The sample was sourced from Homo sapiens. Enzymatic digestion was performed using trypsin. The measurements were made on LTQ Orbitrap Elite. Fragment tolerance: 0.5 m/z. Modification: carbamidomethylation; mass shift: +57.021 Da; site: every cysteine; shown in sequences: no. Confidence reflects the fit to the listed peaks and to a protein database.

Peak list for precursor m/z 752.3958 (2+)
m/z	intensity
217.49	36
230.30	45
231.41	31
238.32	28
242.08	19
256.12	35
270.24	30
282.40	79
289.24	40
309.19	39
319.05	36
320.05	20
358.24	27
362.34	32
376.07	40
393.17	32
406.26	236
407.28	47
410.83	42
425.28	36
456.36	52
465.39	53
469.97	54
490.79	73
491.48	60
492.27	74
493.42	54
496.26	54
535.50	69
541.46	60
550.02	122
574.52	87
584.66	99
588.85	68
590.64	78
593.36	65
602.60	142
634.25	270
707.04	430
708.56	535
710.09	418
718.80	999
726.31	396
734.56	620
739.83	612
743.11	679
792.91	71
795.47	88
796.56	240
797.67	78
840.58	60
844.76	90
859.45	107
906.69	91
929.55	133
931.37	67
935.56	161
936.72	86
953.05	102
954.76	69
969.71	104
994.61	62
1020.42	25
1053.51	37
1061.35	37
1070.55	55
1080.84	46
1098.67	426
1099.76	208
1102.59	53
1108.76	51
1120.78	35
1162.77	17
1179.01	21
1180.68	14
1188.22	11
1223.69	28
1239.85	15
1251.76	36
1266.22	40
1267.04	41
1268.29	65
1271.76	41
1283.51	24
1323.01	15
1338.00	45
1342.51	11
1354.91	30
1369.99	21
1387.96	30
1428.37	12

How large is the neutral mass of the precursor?
The calculation (m/z − 1.00728) × 2 returns 1502.777 Da.

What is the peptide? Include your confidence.
AR(+6)EETDK(+4)EEPASK(+4) - 99%

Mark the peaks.
238.32 (y2) | 309.19 (y3) | 406.26 (y4) | 535.50 (y5) | 796.56 (y7) | 456.36 (y8++) | 492.27 (b4) | 593.36 (b5) | 708.56 (b6) | 840.58 (b7) | 969.71 (b8) | 1098.67 (b9) | 550.02 (b9++) | 634.25 (b11++) | 994.61 (y9-H2O) | 743.11 (p-H2O++) | 407.28 (y4 M+1) | 797.67 (y7 M+1) | 1099.76 (b9 M+1)

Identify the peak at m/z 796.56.
m/z 796.56 is identified as y7, representing the last 7 residues (KEEPASK), charge 1+.

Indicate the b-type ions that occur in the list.
b4, b5, b6, b7, b8, b9 and b11.